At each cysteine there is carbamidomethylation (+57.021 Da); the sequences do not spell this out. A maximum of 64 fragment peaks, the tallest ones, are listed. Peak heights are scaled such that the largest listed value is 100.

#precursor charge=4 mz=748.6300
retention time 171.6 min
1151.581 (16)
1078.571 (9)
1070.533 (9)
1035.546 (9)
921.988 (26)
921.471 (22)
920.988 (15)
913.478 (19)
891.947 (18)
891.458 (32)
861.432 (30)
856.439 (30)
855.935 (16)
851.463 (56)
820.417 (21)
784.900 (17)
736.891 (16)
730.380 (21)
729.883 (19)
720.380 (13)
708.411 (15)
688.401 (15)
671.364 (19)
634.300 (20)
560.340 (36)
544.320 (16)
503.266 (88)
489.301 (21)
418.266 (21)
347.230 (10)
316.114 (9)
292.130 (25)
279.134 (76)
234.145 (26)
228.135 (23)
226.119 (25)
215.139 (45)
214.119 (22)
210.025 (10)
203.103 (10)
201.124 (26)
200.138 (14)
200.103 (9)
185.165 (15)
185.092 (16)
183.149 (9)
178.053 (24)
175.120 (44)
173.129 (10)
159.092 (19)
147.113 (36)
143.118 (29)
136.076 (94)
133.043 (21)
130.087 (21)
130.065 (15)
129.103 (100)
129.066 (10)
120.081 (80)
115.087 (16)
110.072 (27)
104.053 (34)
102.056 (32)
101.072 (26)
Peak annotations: y1 147.113 | y2 234.145 | y3 347.230 | y4 418.266 | y5 489.301 | y6 560.340 | y7 688.401 | y8 851.463 | b3 228.135 | b14++ 720.380 | b15++ 784.900 | b16++ 820.417 | b17++ 855.935 | b18++ 891.458 | b22++ 1070.533 | y1-H2O 129.103 | y1-NH3 130.087 | y4-NH3++ 201.124 | y7-NH3 671.364 | a2 143.118 | a3 200.138 | internal AAA 214.119 | internal ADE 316.114 | immonium Q 101.072 | immonium E 102.056 | immonium M 104.053 | immonium Y 136.076 | b17++ isotope 856.439
Matches:
* AVGKEELGKNINADEAAAMGAVYQAAALSK as its M+1 isotope	0.90
Formula: C128H212N36O44S
Theoretical neutral mass: 2989.5179 Da
Matched intensity: 48%

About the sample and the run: organism=Homo sapiens. Experimental condition: material: peripheral blood mononuclear cells; treatment: inflammatory stimulation; extract: cytoplasmic protein fraction; method: Q Exactive, shotgun LC-MS/MS. The proteins underwent trypsin digestion. How were the ions fragmented? By HCD.